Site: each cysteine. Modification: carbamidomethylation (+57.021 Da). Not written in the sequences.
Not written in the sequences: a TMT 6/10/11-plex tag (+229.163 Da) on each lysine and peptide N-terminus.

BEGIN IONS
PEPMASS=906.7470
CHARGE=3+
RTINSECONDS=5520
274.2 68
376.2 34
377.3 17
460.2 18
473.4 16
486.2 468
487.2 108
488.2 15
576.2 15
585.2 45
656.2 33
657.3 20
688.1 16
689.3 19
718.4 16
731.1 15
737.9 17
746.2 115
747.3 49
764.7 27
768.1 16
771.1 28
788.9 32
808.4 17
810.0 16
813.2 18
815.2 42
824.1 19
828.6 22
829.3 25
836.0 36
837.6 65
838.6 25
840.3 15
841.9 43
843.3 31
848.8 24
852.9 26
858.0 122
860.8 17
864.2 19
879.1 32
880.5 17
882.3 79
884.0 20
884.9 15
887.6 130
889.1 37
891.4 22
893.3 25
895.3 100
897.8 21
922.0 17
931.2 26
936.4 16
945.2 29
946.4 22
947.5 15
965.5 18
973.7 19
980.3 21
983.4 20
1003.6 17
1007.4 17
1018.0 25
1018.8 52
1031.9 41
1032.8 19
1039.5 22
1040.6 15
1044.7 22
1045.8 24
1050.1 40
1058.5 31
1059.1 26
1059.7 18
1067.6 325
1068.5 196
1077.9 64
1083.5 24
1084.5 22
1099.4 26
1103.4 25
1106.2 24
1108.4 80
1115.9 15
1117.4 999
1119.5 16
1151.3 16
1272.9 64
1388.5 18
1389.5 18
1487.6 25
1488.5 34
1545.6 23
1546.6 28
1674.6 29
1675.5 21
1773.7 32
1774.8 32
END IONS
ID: GSSDAVS[Phospho]PDTFTAEVSSDAVPDVR - 90%
PTMs: phosphorylation on S7
Formula: C108[13C]4H178N28[15N]O47P
Precursor error: -3.0 ppm
Share of listed intensity explained: 55%
Cleavages seen: 8 of 23
Source protein: Cell division cycle-associated protein 2 (CDCA2, Q69YH5)
Neutral mass: 2717.219 Da
Assigned peaks: {"y2": 274.2, "y4": 486.2, "y4 iso1": 487.2, "y5": 585.2, "y6": 656.2, "b6": 746.2, "b6 iso1": 747.3, "b7-H3PO4": 815.2, "b15^2": 887.6, "b7-H2O": 895.3, "y9": 945.2, "y9 iso1": 946.4, "b18^2": 1031.9, "b19-H2O^2": 1058.5, "b19^2": 1067.6, "b20^2": 1117.4, "b13": 1545.6, "b13 iso1": 1546.6, "b14": 1674.6, "b14 iso1": 1675.5, "b15": 1773.7, "b15 iso1": 1774.8}

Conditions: Sampled organism(s): Homo sapiens. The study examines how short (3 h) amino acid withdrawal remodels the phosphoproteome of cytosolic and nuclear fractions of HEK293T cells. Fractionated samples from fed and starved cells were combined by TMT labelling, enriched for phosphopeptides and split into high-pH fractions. Nuclear/cytosolic fractionation; LysC/trypsin digestion, TMT labelling and pooling, Fe-NTA phosphopeptide enrichment, high-pH reversed-phase fractionation (6 fractions); nanoLC on Accucore150 C18, Orbitrap Fusion Lumos, SPS-MS3 TMT. Protease used: trypsin. The instrument was Orbitrap Fusion Lumos, and the fragmentation method was CID. Fragment tolerance: 0.5 m/z.